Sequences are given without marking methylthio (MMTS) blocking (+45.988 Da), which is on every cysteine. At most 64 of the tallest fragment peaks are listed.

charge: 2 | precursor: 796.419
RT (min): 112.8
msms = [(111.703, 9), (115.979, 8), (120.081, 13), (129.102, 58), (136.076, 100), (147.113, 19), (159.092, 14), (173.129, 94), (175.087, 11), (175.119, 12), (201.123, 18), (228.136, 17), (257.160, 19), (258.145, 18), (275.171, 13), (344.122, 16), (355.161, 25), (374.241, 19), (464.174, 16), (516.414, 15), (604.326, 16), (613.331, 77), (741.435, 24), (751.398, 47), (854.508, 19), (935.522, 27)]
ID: SINDNIAIFTEVQK
Conf.: near certain, 99%
Other candidates: nothing close
Mods: none
Formula: C70H114N18O24
Calculated monoisotopic mass: 1590.8253 Da
Matched intensity: 52%
Backbone bonds with an ion: 7 of 13
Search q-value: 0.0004
Species: Homo sapiens
Neutral mass: 1590.823 Da
Order taken from the database: S1-I2, N3-I6, A7-I8, T10-E11
Assigned peaks:
y1: 147.113
y2: 275.171
y3: 374.241
y5: 604.326
y6: 751.398
y8: 935.522
b2: 201.123
y1-H2O: 129.102
y2-H2O: 257.160
y2-NH3: 258.145
a2: 173.129
internal-NDN: 344.122
imm(F): 120.081

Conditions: Material from Homo sapiens was analysed. Recorded for this sample: strain: HEK293T; material: cells (anti-FLAG immunoprecipitate); time: 48 h after transfection; extract: glycine eluate, trypsin digest. Proteins were cut into peptides with trypsin. Spectra from Q Exactive, fragmentation method HCD.